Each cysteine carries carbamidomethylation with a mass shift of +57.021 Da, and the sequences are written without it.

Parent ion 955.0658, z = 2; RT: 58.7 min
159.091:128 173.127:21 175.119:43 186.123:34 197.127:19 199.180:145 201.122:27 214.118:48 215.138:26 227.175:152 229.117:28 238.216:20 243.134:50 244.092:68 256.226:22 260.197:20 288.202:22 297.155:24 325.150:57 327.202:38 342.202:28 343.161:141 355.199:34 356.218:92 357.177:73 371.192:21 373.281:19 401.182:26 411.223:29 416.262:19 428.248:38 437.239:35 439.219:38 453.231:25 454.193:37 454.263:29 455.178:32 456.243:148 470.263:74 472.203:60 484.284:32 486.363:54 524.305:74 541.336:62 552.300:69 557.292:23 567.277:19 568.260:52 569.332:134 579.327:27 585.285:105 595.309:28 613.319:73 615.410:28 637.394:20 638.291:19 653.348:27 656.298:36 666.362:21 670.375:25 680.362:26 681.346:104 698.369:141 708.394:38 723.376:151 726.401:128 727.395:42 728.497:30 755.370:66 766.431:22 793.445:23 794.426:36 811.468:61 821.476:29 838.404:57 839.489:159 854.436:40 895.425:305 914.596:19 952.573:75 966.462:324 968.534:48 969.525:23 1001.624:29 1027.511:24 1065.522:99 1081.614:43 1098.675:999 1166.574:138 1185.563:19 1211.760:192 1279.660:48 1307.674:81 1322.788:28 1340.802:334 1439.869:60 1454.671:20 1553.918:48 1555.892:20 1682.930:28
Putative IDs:
- ILENVEIPSSVLELLIK	99%
Modified residues: none
Chemical formula: C88H153N19O27
Monoisotopic mass: 1908.1183 Da
Mass error: -0.7 ppm
Matched intensity: 55%
Bonds covered: 13 of 16
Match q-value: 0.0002
Measured neutral mass: 1908.117 Da
Order not shown by the fragments: S10-V11, I16-K17
Assigned peaks:
186.123: internal-NV-CO
199.180: a2
201.122: internal-VE-CO
214.118: internal-NV
215.138: internal-LE-CO
227.175: b2
229.117: internal-VE
243.134: internal-LE
244.092: internal-EN
260.197: y2
325.150: internal-ENV-H2O
342.202: internal-VEI
343.161: internal-ENV
356.218: b3
357.177: internal-LEN
371.192: internal-PSSV
373.281: y3
453.231: b4-NH3
456.243: internal-LENV
470.263: b4
472.203: internal-ENVE
486.363: y4
541.336: y10-NH3++
552.300: b5-NH3
569.332: b5
613.319: internal-PSSVLE
615.410: y5
670.375: a6
680.362: b6-H2O
681.346: b6-NH3
698.369: b6
728.497: y6
793.445: b7-H2O
794.426: b7-NH3
811.468: b7
914.596: y8
1001.624: y9
1098.675: y10
1211.760: y11
1322.788: y12-H2O
1340.802: y12
1439.869: y13
1553.918: y14

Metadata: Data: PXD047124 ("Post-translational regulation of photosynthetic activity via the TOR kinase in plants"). Sample origin: Nicotiana benthamiana. Protease: trypsin. Acquisition details: instrument Q Exactive, fragmentation HCD.